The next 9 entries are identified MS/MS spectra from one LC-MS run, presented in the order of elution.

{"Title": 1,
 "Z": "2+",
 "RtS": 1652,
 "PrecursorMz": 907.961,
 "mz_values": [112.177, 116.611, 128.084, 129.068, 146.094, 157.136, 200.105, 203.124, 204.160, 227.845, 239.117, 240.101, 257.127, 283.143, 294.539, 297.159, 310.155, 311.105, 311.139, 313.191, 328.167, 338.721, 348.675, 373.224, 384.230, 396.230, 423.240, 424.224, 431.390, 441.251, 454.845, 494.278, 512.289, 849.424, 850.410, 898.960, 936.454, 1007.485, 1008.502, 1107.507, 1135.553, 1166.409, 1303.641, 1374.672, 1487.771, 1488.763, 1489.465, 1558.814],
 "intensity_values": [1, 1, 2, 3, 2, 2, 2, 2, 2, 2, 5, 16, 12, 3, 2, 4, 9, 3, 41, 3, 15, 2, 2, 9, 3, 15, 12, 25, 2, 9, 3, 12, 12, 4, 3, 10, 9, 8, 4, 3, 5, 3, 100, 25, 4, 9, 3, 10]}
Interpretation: QQALAPAQASSNSSTPTR
Confidence: probable, 90%
Other candidates: none found
Annotated peaks:
* 200.105 = int. QA
* 239.117 = b2-H2O
* 240.101 = b2-NH3
* 257.127 = b2
* 297.159 = int. PAQ
* 310.155 = b3-H2O
* 311.139 = b3-NH3
* 313.191 = int. QAL
* 328.167 = b3
* 373.224 = y3
* 384.230 = int. QALA
* 423.240 = b4-H2O
* 424.224 = b4-NH3
* 441.251 = b4
* 494.278 = b5-H2O
* 512.289 = b5
* 849.424 = y8
* 898.960 = parent-H2O++
* 936.454 = y9
* 1007.485 = y10
* 1135.553 = y11
* 1303.641 = y13
* 1374.672 = y14
* 1487.771 = y15
* 1558.814 = y16

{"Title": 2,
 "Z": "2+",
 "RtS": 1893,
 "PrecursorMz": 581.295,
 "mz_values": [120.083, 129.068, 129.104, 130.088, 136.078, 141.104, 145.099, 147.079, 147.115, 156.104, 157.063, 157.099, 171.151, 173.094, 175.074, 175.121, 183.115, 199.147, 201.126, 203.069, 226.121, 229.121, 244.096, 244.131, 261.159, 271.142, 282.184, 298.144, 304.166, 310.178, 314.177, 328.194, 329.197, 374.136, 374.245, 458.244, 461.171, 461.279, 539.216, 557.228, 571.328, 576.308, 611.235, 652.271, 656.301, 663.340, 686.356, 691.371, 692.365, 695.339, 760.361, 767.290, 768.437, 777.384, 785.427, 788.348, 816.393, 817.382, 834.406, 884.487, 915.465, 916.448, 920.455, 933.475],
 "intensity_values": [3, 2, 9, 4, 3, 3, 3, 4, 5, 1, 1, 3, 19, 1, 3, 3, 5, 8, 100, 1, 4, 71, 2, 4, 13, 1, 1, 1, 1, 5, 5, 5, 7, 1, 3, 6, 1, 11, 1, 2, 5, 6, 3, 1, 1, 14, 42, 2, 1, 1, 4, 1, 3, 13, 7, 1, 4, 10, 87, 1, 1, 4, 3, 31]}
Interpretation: DLVGNSDSLNK
Confidence: confident, 99%
Other candidates: none found
Annotated peaks:
* 129.104 = y1-H2O
* 130.088 = y1-NH3
* 147.115 = y1
* 157.099 = int. VG
* 175.074 = int. SD-CO
* 201.126 = a2
* 203.069 = int. SD
* 229.121 = b2
* 244.131 = y2-NH3
* 261.159 = y2
* 271.142 = int. VGN
* 310.178 = b3-H2O
* 328.194 = b3
* 374.136 = int. GNSD
* 374.245 = y3
* 461.279 = y4
* 576.308 = y5
* 663.340 = y6
* 760.361 = y7-NH3
* 777.384 = y7
* 788.348 = b8
* 816.393 = y8-H2O
* 817.382 = y8-NH3
* 834.406 = y8
* 915.465 = y9-H2O
* 916.448 = y9-NH3
* 933.475 = y9

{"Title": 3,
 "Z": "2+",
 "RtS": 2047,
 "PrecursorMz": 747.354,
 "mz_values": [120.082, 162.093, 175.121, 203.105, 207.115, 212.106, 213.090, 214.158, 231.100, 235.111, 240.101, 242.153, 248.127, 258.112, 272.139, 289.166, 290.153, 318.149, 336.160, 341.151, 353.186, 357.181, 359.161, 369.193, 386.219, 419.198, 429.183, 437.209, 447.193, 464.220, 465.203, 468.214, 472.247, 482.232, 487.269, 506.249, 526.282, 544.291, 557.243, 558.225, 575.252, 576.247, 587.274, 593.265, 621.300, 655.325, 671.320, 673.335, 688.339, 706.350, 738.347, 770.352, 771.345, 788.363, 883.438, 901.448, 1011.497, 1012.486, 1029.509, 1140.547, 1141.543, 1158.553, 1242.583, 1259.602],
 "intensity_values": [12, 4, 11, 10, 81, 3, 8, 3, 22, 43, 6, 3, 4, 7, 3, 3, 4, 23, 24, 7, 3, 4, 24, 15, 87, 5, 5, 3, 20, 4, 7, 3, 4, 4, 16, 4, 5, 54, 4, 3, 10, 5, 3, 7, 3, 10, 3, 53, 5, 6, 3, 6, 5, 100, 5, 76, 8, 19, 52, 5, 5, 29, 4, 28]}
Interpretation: SFTEQLDEGTPNR
Confidence: confident, 99%
Other candidates: none found
Annotated peaks:
* 120.082 = F immonium
* 175.121 = y1
* 203.105 = int. TE-CO
* 207.115 = a2
* 212.106 = int. PN
* 213.090 = int. TE-H2O
* 214.158 = int. QL-CO
* 231.100 = int. TE
* 235.111 = b2
* 240.101 = int. EQ-H2O
* 242.153 = int. QL
* 258.112 = int. EQ
* 272.139 = y2-NH3
* 289.166 = y2
* 318.149 = b3-H2O
* 336.160 = b3
* 341.151 = int. TEQ-H2O
* 357.181 = int. QLD
* 359.161 = int. TEQ
* 369.193 = y3-NH3
* 386.219 = y3
* 437.209 = a4
* 447.193 = b4-H2O
* 465.203 = b4
* 472.247 = int. TEQL
* 487.269 = y4
* 506.249 = y9-H2O++
* 526.282 = y5-H2O
* 544.291 = y5
* 575.252 = b5-H2O
* 593.265 = b5
* 621.300 = y11-H2O++
* 655.325 = y6-H2O
* 673.335 = y6
* 688.339 = b6-H2O
* 706.350 = b6
* 738.347 = parent-H2O++
* 770.352 = y7-H2O
* 788.363 = y7
* 883.438 = y8-H2O
* 901.448 = y8
* 1011.497 = y9-H2O
* 1012.486 = y9-NH3
* 1029.509 = y9
* 1140.547 = y10-H2O
* 1141.543 = y10-H2O isotope
* 1158.553 = y10
* 1242.583 = y11-NH3
* 1259.602 = y11

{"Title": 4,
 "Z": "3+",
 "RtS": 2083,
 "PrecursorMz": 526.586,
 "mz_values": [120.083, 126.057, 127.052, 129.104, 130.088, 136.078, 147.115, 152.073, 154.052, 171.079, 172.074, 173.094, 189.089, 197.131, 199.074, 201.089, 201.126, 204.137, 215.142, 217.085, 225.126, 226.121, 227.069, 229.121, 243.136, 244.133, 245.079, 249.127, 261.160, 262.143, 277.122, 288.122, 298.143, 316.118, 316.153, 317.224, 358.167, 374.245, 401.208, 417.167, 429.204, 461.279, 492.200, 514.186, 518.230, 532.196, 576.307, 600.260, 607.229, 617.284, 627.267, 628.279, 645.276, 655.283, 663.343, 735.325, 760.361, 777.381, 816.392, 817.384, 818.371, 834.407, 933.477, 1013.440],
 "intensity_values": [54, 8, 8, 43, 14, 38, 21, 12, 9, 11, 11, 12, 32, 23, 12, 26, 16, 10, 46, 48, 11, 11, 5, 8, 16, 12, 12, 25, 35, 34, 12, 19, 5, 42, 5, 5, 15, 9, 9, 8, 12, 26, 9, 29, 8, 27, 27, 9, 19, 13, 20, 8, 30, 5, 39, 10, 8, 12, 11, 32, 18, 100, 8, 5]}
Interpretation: SEAEDLVGNSDSLNK
Confidence: confident, 99%
Other candidates: none found
Annotated peaks:
* 129.104 = y1-H2O
* 130.088 = y1-NH3
* 147.115 = y1
* 172.074 = int. GN
* 173.094 = int. EA-CO
* 189.089 = a2
* 199.074 = b2-H2O
* 201.089 = int. EA
* 201.126 = int. SL
* 217.085 = b2
* 227.069 = int. ED-H2O
* 229.121 = int. DL
* 244.133 = y2-NH3
* 245.079 = int. ED
* 261.160 = y2
* 288.122 = b3
* 298.143 = int. DSL-H2O
* 316.118 = int. AED
* 316.153 = int. DSL
* 358.167 = int. EDL
* 374.245 = y3
* 417.167 = b4
* 429.204 = int. AEDL
* 461.279 = y4
* 514.186 = b5-H2O
* 532.196 = b5
* 576.307 = y5
* 617.284 = a6
* 627.267 = b6-H2O
* 645.276 = b6
* 663.343 = y6
* 760.361 = y7-NH3
* 777.381 = y7
* 816.392 = y8-H2O
* 817.384 = y8-NH3
* 834.407 = y8
* 933.477 = y9

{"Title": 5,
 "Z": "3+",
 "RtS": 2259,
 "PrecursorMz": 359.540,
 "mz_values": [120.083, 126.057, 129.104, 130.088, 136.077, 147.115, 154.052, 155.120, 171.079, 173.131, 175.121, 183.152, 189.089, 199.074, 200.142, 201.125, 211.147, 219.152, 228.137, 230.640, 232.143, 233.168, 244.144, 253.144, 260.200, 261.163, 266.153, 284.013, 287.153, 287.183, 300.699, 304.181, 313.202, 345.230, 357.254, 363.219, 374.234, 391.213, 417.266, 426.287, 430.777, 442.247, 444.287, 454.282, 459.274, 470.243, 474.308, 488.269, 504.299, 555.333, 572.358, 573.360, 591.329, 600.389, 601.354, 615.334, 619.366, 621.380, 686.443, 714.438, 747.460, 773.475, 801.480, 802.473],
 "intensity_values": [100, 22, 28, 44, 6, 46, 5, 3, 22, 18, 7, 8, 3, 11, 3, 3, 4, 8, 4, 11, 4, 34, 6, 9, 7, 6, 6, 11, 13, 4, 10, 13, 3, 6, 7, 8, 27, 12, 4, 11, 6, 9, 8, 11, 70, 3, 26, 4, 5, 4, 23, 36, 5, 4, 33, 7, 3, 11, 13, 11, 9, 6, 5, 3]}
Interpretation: ESLFRSPIK
Confidence: probable, 90%
Other candidates: none found
Annotated peaks:
* 120.083 = F immonium
* 129.104 = y1-H2O
* 130.088 = y1-NH3
* 147.115 = y1
* 189.089 = a2
* 199.074 = b2-H2O
* 260.200 = y2
* 300.699 = y5++
* 357.254 = y3
* 374.234 = y6++
* 391.213 = int. FRS
* 417.266 = int. LFR
* 430.777 = y7++
* 444.287 = y4
* 454.282 = int. RSPI
* 488.269 = int. FRSP
* 504.299 = int. SLFR
* 600.389 = y5
* 615.334 = b5-H2O
* 747.460 = y6

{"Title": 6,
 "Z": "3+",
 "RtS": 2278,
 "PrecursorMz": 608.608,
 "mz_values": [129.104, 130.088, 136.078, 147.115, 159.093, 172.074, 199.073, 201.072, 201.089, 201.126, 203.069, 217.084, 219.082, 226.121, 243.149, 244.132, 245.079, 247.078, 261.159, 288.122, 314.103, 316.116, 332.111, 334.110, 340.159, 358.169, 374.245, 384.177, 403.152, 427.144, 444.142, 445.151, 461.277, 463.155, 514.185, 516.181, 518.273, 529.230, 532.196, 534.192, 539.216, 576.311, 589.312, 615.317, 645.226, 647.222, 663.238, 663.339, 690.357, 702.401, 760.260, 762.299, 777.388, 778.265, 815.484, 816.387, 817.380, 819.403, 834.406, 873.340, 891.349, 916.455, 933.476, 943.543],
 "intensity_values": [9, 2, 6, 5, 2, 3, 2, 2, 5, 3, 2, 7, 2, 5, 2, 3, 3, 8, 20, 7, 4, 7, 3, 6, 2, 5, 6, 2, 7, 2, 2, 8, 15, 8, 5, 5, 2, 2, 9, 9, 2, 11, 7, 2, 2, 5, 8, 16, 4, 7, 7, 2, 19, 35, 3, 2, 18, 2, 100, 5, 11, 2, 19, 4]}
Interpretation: MDSEAEDLVGNSDSLNK
Confidence: confident, 99%
Other candidates: none found
Annotated peaks:
* 129.104 = y1-H2O
* 130.088 = y1-NH3
* 147.115 = y1
* 172.074 = int. GN
* 199.073 = int. SE-H2O
* 201.089 = int. EA
* 201.126 = int. SL
* 203.069 = int. DS
* 217.084 = int. SE
* 219.082 = a2
* 243.149 = y2-H2O
* 244.132 = y2-NH3
* 245.079 = int. ED
* 247.078 = b2
* 261.159 = y2
* 288.122 = int. SEA
* 314.103 = int. DSE-H2O
* 316.116 = int. AED
* 332.111 = int. DSE
* 334.110 = b3
* 374.245 = y3
* 403.152 = int. DSEA
* 461.277 = y4
* 463.155 = b4
* 516.181 = b5-H2O
* 534.192 = b5
* 576.311 = y5
* 645.226 = b6-H2O
* 663.238 = b6
* 663.339 = y6
* 760.260 = b7-H2O
* 777.388 = y7
* 778.265 = b7
* 816.387 = y8-H2O
* 817.380 = y8-NH3
* 834.406 = y8
* 873.340 = b8-H2O
* 891.349 = b8
* 916.455 = y9-NH3
* 933.476 = y9

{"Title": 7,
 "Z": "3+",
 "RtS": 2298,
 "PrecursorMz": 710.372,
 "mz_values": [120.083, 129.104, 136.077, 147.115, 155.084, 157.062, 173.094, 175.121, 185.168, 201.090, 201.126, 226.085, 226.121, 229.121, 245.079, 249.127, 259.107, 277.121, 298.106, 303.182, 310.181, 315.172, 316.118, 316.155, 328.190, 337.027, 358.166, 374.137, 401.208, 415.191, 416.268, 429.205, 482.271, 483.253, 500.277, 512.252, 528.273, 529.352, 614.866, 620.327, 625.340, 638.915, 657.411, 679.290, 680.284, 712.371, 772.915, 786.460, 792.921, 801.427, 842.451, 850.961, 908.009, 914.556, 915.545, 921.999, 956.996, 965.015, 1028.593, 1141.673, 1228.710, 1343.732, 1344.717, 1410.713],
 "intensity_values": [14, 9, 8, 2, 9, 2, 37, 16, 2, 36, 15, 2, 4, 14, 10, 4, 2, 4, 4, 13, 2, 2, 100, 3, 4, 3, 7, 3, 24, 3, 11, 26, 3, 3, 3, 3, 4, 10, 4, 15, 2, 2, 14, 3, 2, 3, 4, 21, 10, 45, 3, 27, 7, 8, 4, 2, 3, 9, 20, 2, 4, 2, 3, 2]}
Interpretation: AEDLVGNSDSLNKEQLIQR
Confidence: confident, 99%
Other candidates: none found
Annotated peaks:
* 173.094 = a2
* 175.121 = y1
* 201.090 = b2
* 201.126 = int. SL
* 229.121 = int. DL
* 245.079 = int. ED
* 259.107 = int. GNS
* 298.106 = b3-H2O
* 303.182 = y2
* 315.172 = int. SLN
* 316.118 = b3
* 316.155 = int. DSL
* 328.190 = int. DLV
* 358.166 = int. EDL
* 374.137 = int. GNSD
* 401.208 = a4
* 416.268 = y3
* 429.205 = b4
* 500.277 = a5
* 528.273 = b5
* 529.352 = y4
* 614.866 = y10++
* 657.411 = y5
* 772.915 = y13++
* 786.460 = y6
* 792.921 = y14-NH3++
* 801.427 = y14++
* 842.451 = y15-NH3++
* 850.961 = y15++
* 914.556 = y7
* 965.015 = y17++
* 1028.593 = y8
* 1141.673 = y9
* 1228.710 = y10
* 1343.732 = y11

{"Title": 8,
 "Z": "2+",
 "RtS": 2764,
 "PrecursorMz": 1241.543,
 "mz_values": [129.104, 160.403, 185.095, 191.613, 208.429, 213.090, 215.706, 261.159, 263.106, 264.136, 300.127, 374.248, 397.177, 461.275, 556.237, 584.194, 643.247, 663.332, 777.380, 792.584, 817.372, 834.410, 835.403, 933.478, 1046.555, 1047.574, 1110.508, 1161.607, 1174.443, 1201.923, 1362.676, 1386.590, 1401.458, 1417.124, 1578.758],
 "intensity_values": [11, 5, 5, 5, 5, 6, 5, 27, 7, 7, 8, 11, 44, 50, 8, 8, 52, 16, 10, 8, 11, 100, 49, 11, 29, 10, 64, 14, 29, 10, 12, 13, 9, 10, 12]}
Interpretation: FDPPSDMDSEAEDLVGNSDSLNK
Confidence: probable, 90%
Other candidates: none found
Annotated peaks:
* 129.104 = y1-H2O
* 185.095 = int. PS
* 213.090 = int. DP
* 261.159 = y2
* 263.106 = b2
* 374.248 = y3
* 397.177 = int. DPPS
* 461.275 = y4
* 643.247 = int. PPSDMD
* 663.332 = y6
* 777.380 = y7
* 817.372 = y8-NH3
* 834.410 = y8
* 933.478 = y9
* 1046.555 = y10
* 1110.508 = y21++
* 1161.607 = y11
* 1174.443 = b11-H2O

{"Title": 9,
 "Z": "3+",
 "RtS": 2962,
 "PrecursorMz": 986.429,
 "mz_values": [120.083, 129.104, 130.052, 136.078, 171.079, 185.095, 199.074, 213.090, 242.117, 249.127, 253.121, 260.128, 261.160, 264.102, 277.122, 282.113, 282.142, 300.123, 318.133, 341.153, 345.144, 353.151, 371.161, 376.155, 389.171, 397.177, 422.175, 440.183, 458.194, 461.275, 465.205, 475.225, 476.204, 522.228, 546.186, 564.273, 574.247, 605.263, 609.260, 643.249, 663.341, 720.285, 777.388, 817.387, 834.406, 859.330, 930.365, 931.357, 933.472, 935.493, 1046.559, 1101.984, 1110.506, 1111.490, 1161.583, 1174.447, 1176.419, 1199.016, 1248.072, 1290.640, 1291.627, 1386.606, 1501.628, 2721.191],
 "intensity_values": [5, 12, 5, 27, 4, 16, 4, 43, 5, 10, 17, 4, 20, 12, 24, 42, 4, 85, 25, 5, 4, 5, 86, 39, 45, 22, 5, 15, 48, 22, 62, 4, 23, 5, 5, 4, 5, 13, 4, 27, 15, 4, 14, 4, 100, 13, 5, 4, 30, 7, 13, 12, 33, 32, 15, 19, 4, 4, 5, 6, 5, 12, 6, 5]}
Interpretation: [+42.0106]-SSTASFDPPSDMDSEAEDLVGNSDSLNK
Confidence: probable, 90%
Other candidates: none found
Annotated peaks:
* 120.083 = F immonium
* 129.104 = y1-H2O
* 130.052 = b1
* 185.095 = int. PS
* 199.074 = b2-H2O
* 213.090 = int. DP
* 242.117 = int. STA-H2O
* 260.128 = int. STA
* 261.160 = y2
* 300.123 = b3-H2O
* 318.133 = b3
* 371.161 = b4-H2O
* 389.171 = b4
* 397.177 = int. DPPS
* 458.194 = b5-H2O
* 461.275 = y4
* 476.204 = b5
* 605.263 = b6-H2O
* 643.249 = int. PPSDMD
* 663.341 = y6
* 720.285 = b7-H2O
* 777.388 = y7
* 817.387 = y8-NH3
* 834.406 = y8
* 933.472 = y9
* 1046.559 = y10
* 1101.984 = y21-NH3++
* 1110.506 = y21++
* 1161.583 = y11
* 1290.640 = y12

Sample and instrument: Biological source: Homo sapiens. Peptide fragmentation: HCD.